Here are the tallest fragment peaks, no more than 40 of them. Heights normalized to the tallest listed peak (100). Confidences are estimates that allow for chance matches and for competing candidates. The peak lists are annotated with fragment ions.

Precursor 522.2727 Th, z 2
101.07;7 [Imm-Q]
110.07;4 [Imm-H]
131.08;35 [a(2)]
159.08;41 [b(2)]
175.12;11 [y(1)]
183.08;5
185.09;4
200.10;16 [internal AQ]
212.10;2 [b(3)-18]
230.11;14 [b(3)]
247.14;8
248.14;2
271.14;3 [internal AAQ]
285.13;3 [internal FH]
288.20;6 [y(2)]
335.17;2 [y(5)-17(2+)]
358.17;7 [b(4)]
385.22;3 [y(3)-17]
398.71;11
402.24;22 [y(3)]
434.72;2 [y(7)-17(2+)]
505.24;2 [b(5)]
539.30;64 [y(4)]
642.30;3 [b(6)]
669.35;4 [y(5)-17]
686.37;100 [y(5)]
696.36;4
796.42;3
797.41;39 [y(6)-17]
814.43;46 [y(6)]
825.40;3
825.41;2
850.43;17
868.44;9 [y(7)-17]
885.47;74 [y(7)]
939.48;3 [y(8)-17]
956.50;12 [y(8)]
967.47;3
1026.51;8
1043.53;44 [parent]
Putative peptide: SAAQFHNLR
Conf.: secure
Close rivals: n/a
Mods: none
Monoisotopic mass: 1042.5308 Da
Matched intensity: 89%
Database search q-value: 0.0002
Neutral mass: 1042.531 Da

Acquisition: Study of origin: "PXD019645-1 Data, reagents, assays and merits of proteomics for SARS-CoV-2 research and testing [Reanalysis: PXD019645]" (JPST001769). Protease: trypsin. Acquisition instrument: Orbitrap Fusion Lumos.